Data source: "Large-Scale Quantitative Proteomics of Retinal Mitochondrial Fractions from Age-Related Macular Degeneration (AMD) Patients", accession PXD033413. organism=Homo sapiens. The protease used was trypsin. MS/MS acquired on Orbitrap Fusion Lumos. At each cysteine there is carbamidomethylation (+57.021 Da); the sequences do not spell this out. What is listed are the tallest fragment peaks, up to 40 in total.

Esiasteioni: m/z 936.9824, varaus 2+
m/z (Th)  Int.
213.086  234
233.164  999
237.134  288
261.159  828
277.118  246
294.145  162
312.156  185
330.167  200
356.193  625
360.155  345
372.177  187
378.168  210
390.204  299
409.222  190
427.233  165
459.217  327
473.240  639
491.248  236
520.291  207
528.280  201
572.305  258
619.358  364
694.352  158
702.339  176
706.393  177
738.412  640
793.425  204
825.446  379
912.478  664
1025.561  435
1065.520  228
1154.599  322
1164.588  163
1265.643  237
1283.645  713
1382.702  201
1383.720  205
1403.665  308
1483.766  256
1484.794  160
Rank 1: LFETVEELSSPLTAHVT (confident)
Modified residues: none | Formula: C84H133N19O29 | Theoretical neutral mass: 1871.9517 Da | Precursor mass error: -0.8 ppm | Cleavages seen: 12 of 16 | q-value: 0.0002 | Precursor neutral mass: 1871.950 Da | Stretches of unproven order: L1-F2, P11-L12, H15-T17
Fragment ions:
  233.164 a2
  261.159 b2
  1283.645 y12
  912.478 y9
  738.412 y7
  473.240 b4-H2O
  356.193 y3
  1025.561 y10
  825.446 y8
  619.358 internal PLTAHV
  360.155 internal FET-H2O
  1154.599 y11
  390.204 b3
  237.134 internal HV
  572.305 b5-H2O
  1483.766 y14
  277.118 internal FE
  1265.643 y12-H2O
  491.248 b4
  378.168 internal FET
  520.291 internal PLTAH
  1382.702 y13
  528.280 y5
  330.167 internal ETV
  409.222 y4-H2O
  372.177 internal EEL
  312.156 internal ETV-H2O
  427.233 y4